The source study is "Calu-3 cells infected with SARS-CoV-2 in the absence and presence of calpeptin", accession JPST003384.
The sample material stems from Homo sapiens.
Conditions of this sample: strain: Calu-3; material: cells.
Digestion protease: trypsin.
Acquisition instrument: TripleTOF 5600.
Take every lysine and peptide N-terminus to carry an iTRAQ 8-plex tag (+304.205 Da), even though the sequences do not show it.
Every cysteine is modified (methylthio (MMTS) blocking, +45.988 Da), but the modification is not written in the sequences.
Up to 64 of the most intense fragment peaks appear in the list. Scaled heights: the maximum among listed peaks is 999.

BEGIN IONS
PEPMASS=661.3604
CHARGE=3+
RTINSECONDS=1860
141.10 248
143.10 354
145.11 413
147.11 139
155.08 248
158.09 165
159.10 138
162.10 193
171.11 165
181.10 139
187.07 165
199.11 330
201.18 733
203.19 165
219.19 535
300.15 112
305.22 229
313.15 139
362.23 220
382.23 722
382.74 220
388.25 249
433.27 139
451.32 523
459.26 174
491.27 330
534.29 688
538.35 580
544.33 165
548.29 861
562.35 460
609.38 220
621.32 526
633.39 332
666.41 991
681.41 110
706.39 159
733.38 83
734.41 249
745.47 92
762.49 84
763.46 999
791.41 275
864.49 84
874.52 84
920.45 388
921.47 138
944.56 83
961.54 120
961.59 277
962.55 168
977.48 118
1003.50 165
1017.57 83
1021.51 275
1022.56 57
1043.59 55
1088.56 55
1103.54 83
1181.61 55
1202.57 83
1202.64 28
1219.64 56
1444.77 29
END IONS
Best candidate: GGDSIGETPTPGASK
Match probability: 0.99
Elemental formula: C70[13C]14H140N22[15N]2O30 | Theoretical neutral mass: 1981.0578 Da | Error: +0.8 ppm | Matched intensity: 48% | Bonds covered: 12 of 14 | Protein match: Splicing factor 3B subunit 1 (SF3B1, O75533) | Organism: Homo sapiens | Order not fixed by the main ion series: G2-D3, P9-T10
Fragment ions: y1 451.32; y2 538.35; y3 609.38; y4 666.41; y5 763.46; y5++ 382.23; b1 362.23; b3 534.29; b4 621.32; b5 734.41; b6 791.41; b7 920.45; b8 1021.51; b8-H2O 1003.50; PG internal 155.08; IG internal 171.11; TP-H2O internal 181.10; GE internal 187.07; TP internal 199.11